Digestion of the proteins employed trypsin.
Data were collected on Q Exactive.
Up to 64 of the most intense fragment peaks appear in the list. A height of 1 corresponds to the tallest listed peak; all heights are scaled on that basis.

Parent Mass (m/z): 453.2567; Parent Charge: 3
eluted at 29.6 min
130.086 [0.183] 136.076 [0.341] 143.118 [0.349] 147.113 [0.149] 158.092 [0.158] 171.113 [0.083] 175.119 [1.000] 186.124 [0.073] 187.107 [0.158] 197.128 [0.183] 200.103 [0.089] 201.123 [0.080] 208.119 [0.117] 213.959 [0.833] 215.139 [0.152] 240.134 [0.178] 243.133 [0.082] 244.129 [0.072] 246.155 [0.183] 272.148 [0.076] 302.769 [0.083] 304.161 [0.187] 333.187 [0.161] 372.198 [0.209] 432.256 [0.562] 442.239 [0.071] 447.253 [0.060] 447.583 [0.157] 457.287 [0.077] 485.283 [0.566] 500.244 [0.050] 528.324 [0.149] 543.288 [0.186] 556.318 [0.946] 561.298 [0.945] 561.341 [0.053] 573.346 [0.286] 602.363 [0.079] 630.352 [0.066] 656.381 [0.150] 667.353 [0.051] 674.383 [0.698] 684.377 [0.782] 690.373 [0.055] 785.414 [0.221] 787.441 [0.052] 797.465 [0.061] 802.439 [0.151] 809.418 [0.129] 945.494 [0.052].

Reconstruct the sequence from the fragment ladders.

The 3+ precursor at m/z 453.2567 corresponds to a neutral mass of 1356.748 Da.

y ladder, starting at 19.018 for water plus a proton, read from the C-terminus:
y1 175.119: +156.101 = R
y2 304.161: +129.042 = E
y3 432.256: +128.095 = K
y4 561.298: +129.042 = E
y5 674.383: +113.085 = L/I
y6 802.439: +128.056 = Q
What remains between the final y ion and the whole peptide (MH+)? 555.32 = a gap that this step does not resolve

b series, N-terminal end first, starting from the mass of a proton (1.007):
b? 372.198: +371.191 = a gap that this step does not resolve
b? 485.283: +113.085 = L/I
b? 556.318: +71.035 = A
b? 684.377: +128.059 = Q
b? 797.465: +113.088 = L/I

Reading, N- to C-terminus: [gap 371.191]LAQLEKER (unresolved stretches are given as masses). L is written for L/I.

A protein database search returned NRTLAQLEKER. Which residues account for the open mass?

Gap 371.191 -> NRT (371.192)
Calculated mass 1356.747 Da; observed 1356.748 Da.

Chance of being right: 0.99
Peak identities: 158.092 = y1-NH3; 175.119 = y1; 197.128 = int(TL-H2O); 200.103 = int(AQ); 208.119 = y3-NH3++; 215.139 = int(TL); 243.133 = int(LE); 272.148 = y4-H2O++; 304.161 = y2; 372.198 = b3; 432.256 = y3; 447.253 = precursor-H2O+++; 447.583 = precursor-NH3+++; 457.287 = a4; 485.283 = b4; 528.324 = a5; 543.288 = y4-H2O; 556.318 = b5; 561.298 = y4; 656.381 = a6; 667.353 = b6-NH3; 674.383 = y5; 684.377 = b6; 785.414 = y6-NH3; 797.465 = b7; 802.439 = y6